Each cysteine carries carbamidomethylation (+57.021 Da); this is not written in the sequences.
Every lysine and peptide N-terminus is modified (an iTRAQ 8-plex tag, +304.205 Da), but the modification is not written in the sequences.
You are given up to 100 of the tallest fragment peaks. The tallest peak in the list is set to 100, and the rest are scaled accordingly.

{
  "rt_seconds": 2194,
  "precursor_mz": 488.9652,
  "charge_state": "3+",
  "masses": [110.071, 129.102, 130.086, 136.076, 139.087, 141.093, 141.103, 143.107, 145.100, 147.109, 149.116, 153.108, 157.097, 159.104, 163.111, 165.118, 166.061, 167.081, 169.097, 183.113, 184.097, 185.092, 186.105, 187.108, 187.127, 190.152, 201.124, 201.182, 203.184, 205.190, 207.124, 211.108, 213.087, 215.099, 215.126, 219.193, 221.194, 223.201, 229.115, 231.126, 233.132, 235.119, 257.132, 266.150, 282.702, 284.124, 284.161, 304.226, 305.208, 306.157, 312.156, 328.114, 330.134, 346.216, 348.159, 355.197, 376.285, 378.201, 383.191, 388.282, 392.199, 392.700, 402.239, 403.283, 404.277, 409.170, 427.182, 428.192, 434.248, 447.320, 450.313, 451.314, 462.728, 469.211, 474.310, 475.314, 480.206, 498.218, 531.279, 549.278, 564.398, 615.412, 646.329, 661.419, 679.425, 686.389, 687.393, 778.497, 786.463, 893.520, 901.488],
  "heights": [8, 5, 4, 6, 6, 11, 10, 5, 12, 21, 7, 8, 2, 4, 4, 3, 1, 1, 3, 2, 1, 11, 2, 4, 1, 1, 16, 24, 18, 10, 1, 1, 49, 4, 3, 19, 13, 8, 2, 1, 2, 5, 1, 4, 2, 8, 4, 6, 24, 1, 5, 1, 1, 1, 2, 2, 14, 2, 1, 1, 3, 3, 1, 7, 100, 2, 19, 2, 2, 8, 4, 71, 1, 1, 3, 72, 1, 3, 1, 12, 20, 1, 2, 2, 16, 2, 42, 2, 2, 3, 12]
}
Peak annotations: y1 at 451.314 | y2 at 564.398 | y2^2 at 282.702 | y3 at 679.425 | y4 at 778.497 | y5 at 893.520 | b1 at 404.277 | b2 at 475.314 | b4 at 687.393 | b5 at 786.463 | b6 at 901.488 | y3-18 at 661.419 | a1 at 376.285 | a2 at 447.320 | int AP-28 at 141.103 | int AP at 169.097 | int PD-28 at 185.092 | int DV-28 at 187.108 | int DL-28 at 201.124 | int PD at 213.087 | int DV at 215.099 | int DL at 229.115 | int APD at 284.124 | int PDV at 312.156 | int APDV at 383.191 | int PDVD at 427.182 | intact tag at 305.208
First choice: VAPDVDLK (99%)
Modified residues: only the fixed ones | Formula: C52[13C]14H113N15[15N]2O19 | Observed mass: 1463.874 Da | Order not shown by the fragments: none

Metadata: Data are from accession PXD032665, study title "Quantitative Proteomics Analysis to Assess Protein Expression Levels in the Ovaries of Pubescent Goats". Species sampled: Capra hircus. Sample conditions: strain: Anhui white goat; material: ovary; itraq mix: prepubertal and pubertal ovaries. The peptides result from digestion with trypsin. Recorded on Q Exactive HF.